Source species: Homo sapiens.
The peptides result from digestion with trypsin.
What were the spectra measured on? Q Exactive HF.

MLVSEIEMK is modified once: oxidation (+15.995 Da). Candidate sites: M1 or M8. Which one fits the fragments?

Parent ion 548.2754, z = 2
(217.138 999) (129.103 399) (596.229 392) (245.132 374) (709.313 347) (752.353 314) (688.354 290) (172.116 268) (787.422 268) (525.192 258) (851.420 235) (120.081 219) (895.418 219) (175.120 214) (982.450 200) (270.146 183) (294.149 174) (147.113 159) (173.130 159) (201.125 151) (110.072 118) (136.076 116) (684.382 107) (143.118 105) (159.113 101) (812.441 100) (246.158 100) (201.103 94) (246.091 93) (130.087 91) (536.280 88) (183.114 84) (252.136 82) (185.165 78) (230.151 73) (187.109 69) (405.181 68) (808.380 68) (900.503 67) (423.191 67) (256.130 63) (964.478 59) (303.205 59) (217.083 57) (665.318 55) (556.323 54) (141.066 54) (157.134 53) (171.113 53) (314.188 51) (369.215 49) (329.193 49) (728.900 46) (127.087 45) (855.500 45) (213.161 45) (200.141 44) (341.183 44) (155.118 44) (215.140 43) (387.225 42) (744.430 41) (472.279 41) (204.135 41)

Modification at M8 explains b2 at 245.132, y6 at 752.353 and y7 at 851.420; modification at M1 does not. MLVSEIEM[Oxidation]K, modified at M8.

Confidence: 99%
Assignments: y1-H2O at 129.103; y1-NH3 at 130.087; y1 at 147.113; a2 at 217.138; y2-CH4SO at 230.151; b2 at 245.132; y2 at 294.149; y3-H2O at 405.181; y3 at 423.191; y4-CH4SO at 472.279; y4 at 536.280; y5 at 665.318; y6-CH4SO at 688.354; y6 at 752.353; y7-CH4SO at 787.422; y7 at 851.420; y8-CH4SO at 900.503